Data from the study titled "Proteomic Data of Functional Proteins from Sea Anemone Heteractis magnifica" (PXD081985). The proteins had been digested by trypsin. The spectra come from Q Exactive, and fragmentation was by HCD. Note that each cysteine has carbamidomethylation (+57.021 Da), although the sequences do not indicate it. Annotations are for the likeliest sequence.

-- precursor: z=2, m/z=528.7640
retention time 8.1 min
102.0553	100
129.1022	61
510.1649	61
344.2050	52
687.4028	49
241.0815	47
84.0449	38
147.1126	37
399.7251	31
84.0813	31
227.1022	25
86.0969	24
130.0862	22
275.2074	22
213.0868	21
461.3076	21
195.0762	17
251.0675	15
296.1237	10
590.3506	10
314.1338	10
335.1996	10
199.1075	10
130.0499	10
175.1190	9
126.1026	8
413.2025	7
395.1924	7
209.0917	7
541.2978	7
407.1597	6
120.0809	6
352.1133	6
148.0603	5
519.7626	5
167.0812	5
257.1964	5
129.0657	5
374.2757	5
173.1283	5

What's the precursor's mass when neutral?
1055.513 Da, obtained as 2 × (m/z − 1.00728).

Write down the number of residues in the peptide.
9 residues long.

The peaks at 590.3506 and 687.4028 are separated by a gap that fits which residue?
Between the peaks lies a gap of 97.0522, matching proline (P), for which the residue mass is 97.0528.

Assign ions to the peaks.
- 102.0553: imm E
- 129.1022: y1-18
- 344.2050: y6^2
- 687.4028: y6
- 241.0815: b2
- 84.0449: a1
- 147.1126: y1
- 399.7251: y7-18^2
- 84.0813: imm K-17
- 227.1022: int(EP)
- 130.0862: y1-17
- 275.2074: y2
- 213.0868: a2
- 461.3076: y4
- 296.1237: int(PES-18)
- 590.3506: y5
- 314.1338: int(PES)
- 335.1996: y6-18^2
- 199.1075: int(EP-28)
- 413.2025: int(PESV)
- 209.0917: int(EP-18)
- 541.2978: int(PESVK)
- 352.1133: b3-18
- 519.7626: p-18^2
- 257.1964: y2-18
- 374.2757: y3

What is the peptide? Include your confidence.
[-17.0265]-QEEPESVKK
Certainty: almost certain, 99%

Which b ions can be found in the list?
b2.

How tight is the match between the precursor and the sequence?
Calculated m/z 528.7640 implies an error of -0.1 ppm.